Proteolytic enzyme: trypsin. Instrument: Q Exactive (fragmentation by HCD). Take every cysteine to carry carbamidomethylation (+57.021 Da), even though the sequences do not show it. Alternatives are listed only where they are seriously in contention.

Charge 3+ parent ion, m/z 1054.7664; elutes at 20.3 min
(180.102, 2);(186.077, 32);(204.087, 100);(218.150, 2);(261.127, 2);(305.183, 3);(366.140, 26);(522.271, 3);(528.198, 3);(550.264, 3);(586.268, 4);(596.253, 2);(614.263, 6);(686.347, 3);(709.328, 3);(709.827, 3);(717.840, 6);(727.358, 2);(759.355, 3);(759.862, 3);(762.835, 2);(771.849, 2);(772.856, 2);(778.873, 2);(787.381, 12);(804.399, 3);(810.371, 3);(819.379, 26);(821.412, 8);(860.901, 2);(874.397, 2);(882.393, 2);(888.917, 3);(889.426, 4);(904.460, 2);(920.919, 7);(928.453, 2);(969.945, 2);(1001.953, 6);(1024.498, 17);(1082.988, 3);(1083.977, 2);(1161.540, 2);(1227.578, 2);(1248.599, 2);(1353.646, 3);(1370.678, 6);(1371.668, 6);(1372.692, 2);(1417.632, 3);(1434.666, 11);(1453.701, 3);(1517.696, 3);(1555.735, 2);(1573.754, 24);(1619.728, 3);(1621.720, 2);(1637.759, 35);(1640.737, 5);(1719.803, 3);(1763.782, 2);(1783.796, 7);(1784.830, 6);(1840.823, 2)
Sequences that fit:
1. IM(ox)ESHPN(HexNAc3Hex6Fuc1)GTFSAK (confidence 90%)
Mods: oxidation on M2 and an N-glycan of composition HexNAc3Hex6Fuc1 on N7 | Intensity explained: 65% | Measured neutral mass: 3161.277 Da | Order taken from the database: I1-M2, E3-H5, P6-G8, T9-F10, A12-K13
Peak annotations:
(180.102, 2) n/a;(186.077, 32) HexNAc-H2O oxonium;(204.087, 100) HexNAc oxonium;(218.150, 2) y2;(261.127, 2) b2;(305.183, 3) y3;(366.140, 26) HexHexNAc oxonium;(522.271, 3) n/a;(528.198, 3) Hex2HexNAc oxonium;(550.264, 3) b5-CH4SO;(586.268, 4) a5;(596.253, 2) b5-H2O;(614.263, 6) b5;(686.347, 3) n/a;(709.328, 3) n/a;(709.827, 3) n/a;(717.840, 6) Y0(2+);(727.358, 2) n/a;(759.355, 3) n/a;(759.862, 3) n/a;(762.835, 2) n/a;(771.849, 2) n/a;(772.856, 2) n/a;(778.873, 2) n/a;(787.381, 12) n/a;(804.399, 3) y8-NH3;(810.371, 3) n/a;(819.379, 26) Y1(2+);(821.412, 8) y8;(860.901, 2) n/a;(874.397, 2) n/a;(882.393, 2) b8;(888.917, 3) n/a;(889.426, 4) n/a;(904.460, 2) n/a;(920.919, 7) Y2(2+);(928.453, 2) n/a;(969.945, 2) n/a;(1001.953, 6) Y3(2+);(1024.498, 17) n/a;(1082.988, 3) Y4(2+);(1083.977, 2) n/a;(1161.540, 2) n/a;(1227.578, 2) n/a;(1248.599, 2) n/a;(1353.646, 3) n/a;(1370.678, 6) n/a;(1371.668, 6) n/a;(1372.692, 2) n/a;(1417.632, 3) n/a;(1434.666, 11) Y0;(1453.701, 3) n/a;(1517.696, 3) n/a;(1555.735, 2) n/a;(1573.754, 24) n/a;(1619.728, 3) n/a;(1621.720, 2) n/a;(1637.759, 35) Y1;(1640.737, 5) n/a;(1719.803, 3) n/a;(1763.782, 2) n/a;(1783.796, 7) Y1+Fuc;(1784.830, 6) n/a;(1840.823, 2) Y2